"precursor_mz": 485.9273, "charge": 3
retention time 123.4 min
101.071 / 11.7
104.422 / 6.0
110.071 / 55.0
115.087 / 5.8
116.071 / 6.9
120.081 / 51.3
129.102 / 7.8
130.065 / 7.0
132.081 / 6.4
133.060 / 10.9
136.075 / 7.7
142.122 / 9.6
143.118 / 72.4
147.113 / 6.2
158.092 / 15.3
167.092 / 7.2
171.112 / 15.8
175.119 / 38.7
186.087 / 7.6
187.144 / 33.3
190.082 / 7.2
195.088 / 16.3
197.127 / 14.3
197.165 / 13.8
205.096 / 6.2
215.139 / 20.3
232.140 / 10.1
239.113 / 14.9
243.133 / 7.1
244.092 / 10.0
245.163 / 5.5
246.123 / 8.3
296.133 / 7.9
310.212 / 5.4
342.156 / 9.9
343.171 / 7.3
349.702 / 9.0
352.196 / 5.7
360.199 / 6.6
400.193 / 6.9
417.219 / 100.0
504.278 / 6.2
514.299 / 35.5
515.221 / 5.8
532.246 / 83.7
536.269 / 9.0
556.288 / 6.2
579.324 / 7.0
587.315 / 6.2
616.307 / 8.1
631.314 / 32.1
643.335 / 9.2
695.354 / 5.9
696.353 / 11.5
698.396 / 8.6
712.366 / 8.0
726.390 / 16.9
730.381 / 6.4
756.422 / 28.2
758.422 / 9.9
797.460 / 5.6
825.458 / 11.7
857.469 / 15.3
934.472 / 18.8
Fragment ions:
- y1 +R, 175.119
- y2 +G, 232.140
- y3 +Q, 360.199
- y4 +G, 417.219
- y5 +D, 532.246
- y6 +V, 631.314
- y7 +V, 730.381
- y9 +GF, 934.472
- y10(2+) +H, 536.269
- y12(2+) +LT, 643.335
- b2 +GL, 171.112
- b6, 579.324
- b7 +F, 726.390
- b8 +V, 825.458
- y1-17, 158.092
- y3-17, 343.171
- y4-17, 400.193
- y5-17, 515.221
- y7-18, 712.366
- a2, 143.118
- a7, 698.396
- a8, 797.460
- int(HG-28), 167.092
- int(GQ), 186.087
- int(LT-28), 187.144
- int(HG), 195.088
- int(LT-18), 197.127
- int(GF), 205.096
- int(LT), 215.139
- int(TH), 239.113
- int(THG), 296.133
- int(HGF), 342.156
- int(LTH), 352.196
- Imm-Q, 101.071
- Imm-H, 110.071
- Imm-F, 120.081
Proposed sequence: GLLTHGFVVDGQGR
Certainty: 0.99
Modified residues: none | Backbone bonds with an ion: 11 of 13 | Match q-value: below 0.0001 | Protein match: Isoleucine--tRNA ligase (ileS, Q7WKD5) | Location: 609-622 | Organism: Bordetella bronchiseptica | Order not shown by the fragments: G1-L2, L3-T4

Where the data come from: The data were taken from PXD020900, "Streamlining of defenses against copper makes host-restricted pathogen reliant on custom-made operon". The sample was obtained from Bordetella bronchiseptica. Recorded for this sample: material: cells; medium: Stainer-Scholte medium. Protease for the digest: trypsin. MS instrument: Q Exactive.